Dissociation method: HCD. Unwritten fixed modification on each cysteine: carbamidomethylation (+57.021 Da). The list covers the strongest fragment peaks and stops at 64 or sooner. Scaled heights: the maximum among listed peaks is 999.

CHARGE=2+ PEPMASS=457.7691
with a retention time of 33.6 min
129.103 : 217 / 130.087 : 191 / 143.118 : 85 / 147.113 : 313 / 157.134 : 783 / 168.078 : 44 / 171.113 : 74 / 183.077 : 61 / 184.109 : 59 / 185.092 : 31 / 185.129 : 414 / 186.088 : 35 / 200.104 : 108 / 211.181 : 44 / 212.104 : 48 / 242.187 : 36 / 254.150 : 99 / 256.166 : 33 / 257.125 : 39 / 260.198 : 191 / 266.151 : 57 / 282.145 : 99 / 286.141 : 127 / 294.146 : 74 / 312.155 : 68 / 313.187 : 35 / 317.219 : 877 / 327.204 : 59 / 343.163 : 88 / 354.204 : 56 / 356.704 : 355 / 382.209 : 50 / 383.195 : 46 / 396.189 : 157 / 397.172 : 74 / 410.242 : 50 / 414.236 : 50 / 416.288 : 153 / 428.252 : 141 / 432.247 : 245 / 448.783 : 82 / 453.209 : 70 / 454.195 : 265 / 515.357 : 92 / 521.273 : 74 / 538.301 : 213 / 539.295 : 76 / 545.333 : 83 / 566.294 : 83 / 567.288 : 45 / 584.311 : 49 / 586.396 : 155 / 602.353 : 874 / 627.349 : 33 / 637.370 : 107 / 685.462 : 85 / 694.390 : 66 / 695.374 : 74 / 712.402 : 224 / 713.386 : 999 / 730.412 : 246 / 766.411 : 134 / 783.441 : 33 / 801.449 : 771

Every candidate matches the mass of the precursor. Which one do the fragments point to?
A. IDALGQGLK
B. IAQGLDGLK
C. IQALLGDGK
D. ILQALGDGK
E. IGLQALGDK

Answer: B
The counts of b and y ions that match are 4 for A, 10 for B, 4 for C, 2 for D and 4 for E.

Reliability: 0.99
Ion assignments:
147.113  y1 +K
260.198  y2 +L
317.219  y3 +G
432.247  y4 +D
545.333  y5 +L
602.353  y6 +G
730.412  y7 +Q
801.449  y8 +A
185.129  b2 +IA
313.187  b3 +Q
129.103  y1-H2O
130.087  y1-NH3
242.187  y2-H2O
414.236  y4-H2O
712.402  y7-H2O
713.386  y7-NH3
356.704  y7-H2O++
783.441  y8-H2O
157.134  a2
143.118  internal-GL-CO
171.113  internal-GL
186.088  internal-QG
200.104  internal-AQ
257.125  internal-AQG
286.141  internal-GLD
343.163  internal-GLDG